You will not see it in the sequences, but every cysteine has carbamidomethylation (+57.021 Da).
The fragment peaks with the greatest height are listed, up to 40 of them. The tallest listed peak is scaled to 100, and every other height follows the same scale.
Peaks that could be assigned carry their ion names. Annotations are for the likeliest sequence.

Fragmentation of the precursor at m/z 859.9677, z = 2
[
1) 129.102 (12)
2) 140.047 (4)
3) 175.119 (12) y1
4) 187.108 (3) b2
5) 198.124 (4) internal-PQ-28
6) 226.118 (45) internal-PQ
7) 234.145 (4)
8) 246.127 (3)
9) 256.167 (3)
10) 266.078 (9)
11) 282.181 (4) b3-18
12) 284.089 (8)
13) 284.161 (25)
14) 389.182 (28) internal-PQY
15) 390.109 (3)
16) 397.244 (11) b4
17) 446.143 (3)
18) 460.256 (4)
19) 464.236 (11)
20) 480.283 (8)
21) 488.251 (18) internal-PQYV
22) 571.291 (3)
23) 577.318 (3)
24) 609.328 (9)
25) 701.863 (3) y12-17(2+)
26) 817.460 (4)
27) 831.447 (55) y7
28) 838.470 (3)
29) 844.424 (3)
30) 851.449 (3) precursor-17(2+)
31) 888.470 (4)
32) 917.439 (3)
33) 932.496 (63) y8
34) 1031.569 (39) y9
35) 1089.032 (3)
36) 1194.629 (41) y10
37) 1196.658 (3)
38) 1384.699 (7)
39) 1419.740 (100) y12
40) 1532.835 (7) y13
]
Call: VSLPQYVTPACSIKR
Confidence: 0.99
Other candidates: none found
Elemental formula: C76H127N21O22S; Calculated monoisotopic mass: 1717.9185 Da; Explained intensity: 75%; Cleavages seen: 8 of 14; Source protein: Angiotensin-converting enzyme (NEMVEDRAFT_v1g240958, A7RVF2); Position in protein: 31-45; Protein's organism: Nematostella vectensis; Neutral mass: 1717.921 Da

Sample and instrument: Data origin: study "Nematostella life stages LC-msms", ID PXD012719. organism=Nematostella vectensis. The protein sample was treated with trypsin for digestion. The mass spectrometer was Q Exactive. Multiply charged fragments may be listed at their singly charged m/z, since the data were charge-deconvoluted.